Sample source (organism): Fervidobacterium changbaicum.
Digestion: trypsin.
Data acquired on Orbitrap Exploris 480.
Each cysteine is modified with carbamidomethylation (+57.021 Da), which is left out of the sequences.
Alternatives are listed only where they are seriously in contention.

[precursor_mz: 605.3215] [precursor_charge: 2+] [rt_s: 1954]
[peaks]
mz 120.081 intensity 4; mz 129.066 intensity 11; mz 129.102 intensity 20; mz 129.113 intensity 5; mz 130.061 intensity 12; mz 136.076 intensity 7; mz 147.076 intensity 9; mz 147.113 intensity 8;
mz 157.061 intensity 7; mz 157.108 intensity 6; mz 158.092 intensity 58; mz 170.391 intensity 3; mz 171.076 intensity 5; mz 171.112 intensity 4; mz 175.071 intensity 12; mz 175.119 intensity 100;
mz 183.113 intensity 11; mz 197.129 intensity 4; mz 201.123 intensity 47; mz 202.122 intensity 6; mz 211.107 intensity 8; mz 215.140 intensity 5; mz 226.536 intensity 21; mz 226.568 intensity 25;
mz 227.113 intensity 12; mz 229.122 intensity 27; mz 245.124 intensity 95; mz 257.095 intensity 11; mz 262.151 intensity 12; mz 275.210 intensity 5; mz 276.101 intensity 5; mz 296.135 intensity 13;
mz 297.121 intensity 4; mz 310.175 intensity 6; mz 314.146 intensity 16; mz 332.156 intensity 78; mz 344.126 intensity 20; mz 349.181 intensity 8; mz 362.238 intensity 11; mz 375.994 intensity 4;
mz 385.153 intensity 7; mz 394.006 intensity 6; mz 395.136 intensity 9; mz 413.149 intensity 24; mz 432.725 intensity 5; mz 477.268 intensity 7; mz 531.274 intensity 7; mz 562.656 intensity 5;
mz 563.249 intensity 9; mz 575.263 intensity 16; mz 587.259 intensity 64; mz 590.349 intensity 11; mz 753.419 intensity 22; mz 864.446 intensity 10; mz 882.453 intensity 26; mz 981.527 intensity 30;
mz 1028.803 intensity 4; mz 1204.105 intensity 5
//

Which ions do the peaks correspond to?
y1 +K 147.113 | y2 +K 275.210 | y3 +S 362.238 | y4 +D 477.268 | y5 +L 590.349 | y6 +Y 753.419 | y7 +E 882.453 | y8 +V 981.527 | b2 +EV 229.122 | y1-H2O 129.102 | y7-H2O 864.446 | y7-H2O++ 432.725 | b2-H2O 211.107 | b3-H2O 310.175 | a2 201.123 | Y immonium 136.076

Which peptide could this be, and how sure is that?
EVVEYLDSKK
Chance of being right: 99%

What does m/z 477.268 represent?
The peak at m/z 477.268 is the ion y4, which here means the last 4 residues (DSKK), charge 1+.